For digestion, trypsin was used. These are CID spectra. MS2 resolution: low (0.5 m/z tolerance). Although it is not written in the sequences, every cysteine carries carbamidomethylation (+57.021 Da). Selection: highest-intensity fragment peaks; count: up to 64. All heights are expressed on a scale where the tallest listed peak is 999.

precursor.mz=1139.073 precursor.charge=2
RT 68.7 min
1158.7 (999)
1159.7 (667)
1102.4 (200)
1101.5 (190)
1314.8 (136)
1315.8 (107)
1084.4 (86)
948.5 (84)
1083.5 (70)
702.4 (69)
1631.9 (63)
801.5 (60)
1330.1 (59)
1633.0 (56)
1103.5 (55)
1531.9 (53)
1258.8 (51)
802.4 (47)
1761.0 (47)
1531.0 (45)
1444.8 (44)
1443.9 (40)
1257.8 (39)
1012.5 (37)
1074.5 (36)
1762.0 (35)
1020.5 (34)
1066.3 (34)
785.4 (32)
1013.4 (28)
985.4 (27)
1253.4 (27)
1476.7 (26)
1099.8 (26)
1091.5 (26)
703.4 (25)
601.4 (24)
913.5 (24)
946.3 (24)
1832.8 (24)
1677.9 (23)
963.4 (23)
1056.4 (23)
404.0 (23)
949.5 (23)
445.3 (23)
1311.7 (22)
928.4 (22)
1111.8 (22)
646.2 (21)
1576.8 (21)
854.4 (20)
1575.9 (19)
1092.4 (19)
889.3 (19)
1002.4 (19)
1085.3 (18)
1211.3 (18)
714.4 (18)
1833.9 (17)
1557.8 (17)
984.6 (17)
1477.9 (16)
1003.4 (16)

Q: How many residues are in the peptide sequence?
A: 21 residues long.

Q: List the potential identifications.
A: CENIETSEGVPLFVTGVAQVK
P(correct): 0.99

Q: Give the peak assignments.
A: 404.0 b3, 445.3 y4, 601.4 y6, 646.2 b5, 702.4 y7, 703.4 y7 13C, 801.5 y8, 946.3 b8-NH3, 948.5 y9, 949.5 y9 13C, 963.4 b8, 1002.4 b9-H2O, 1020.5 b9, 1091.5 a10, 1101.5 b10-H2O, 1102.4 b10-NH3, 1103.5 b10-NH3 13C, 1158.7 y11, 1159.7 y11 13C, 1257.8 y12, 1311.7 b12-H2O, 1314.8 y13, 1315.8 y13 13C, 1443.9 y14, 1444.8 y14 13C, 1476.7 b13, 1531.0 y15, 1531.9 y15 13C, 1557.8 b14-H2O, 1631.9 y16, 1633.0 y16 13C, 1761.0 y17, 1762.0 y17 13C, 1832.8 b17, 1833.9 b17 13C

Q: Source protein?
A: Isoform 2 of Flotillin-2 (Flot2, Q60634-2, Mus musculus), residues 56 to 76; the same sequence is also encoded elsewhere (other genes: 2).

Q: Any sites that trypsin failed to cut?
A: No site was missed.

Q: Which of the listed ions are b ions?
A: b3, b5, b8, b9, b13 and b17.

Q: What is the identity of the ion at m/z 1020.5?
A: The signal at m/z 1020.5 is annotated b9: the first 9 residues (CENIETSEG), charge 1+.